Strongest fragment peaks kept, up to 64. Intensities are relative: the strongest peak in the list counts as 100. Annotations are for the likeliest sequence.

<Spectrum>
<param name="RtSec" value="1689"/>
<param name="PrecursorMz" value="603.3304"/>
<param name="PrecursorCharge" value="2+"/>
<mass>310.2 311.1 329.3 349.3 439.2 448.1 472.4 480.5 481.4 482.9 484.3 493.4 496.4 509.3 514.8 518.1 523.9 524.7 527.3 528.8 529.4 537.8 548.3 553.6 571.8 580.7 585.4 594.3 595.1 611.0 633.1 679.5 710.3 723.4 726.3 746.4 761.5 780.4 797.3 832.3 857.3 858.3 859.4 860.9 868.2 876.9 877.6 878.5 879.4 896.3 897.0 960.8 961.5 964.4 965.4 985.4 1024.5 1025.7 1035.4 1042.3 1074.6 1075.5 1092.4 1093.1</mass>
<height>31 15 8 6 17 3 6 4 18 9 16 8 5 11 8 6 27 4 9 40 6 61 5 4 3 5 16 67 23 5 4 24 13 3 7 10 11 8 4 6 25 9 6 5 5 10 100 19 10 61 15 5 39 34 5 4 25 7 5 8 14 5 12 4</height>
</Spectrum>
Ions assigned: 679.5 = y6; 780.4 = y7 +T; 877.6 = y8 +P; 439.2 = y8++; 964.4 = y9 +S; 482.9 = y9++; 1092.4 = y11 +GA; 329.3 = b4; 527.3 = b6 +PT; 761.5 = b8 +PH; 832.3 = b9 +A; 961.5 = b10 +E; 481.4 = b10++; 1074.6 = b11 +I; 509.3 = b6-H2O; 537.8 = b11++ or y11-H2O++; 594.3 = precursor-H2O++; 878.5 = y8 M+1; 965.4 = y9 M+1; 1075.5 = b11 M+1
Candidates, best first:
#1 IGASPTPHAEIL (very high)
Chemical formula: C54H88N14O17
Matched intensity: 49%
Cleavages seen: 9 of 11
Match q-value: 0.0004
Observed mass: 1204.646 Da
Cleavage: one end was not made by the enzyme

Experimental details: Species listed for the study: Acetobacterium wieringae and Anaerotignum neopropionicum DSM 3847. Recorded for this sample: strain: Acetobacterium wieringae strain JM + Anaerotignum neopropionicum DSM 3847; material: cell pellet; treatment: carbon monoxide with 20 mM acetate; medium: basal medium with 1 mM formate, 0.1 g/L yeast extract, 20 mM acetate, CO/N2/CO2 (50:30:20) headspace; time: day 15; extract: SDS lysate, in-gel trypsin digest; fraction: gel slice 3. Protease: trypsin. The mass spectrometer used was LTQ Orbitrap, with CID as the fragmentation method. Fragment tolerance: 0.5 m/z.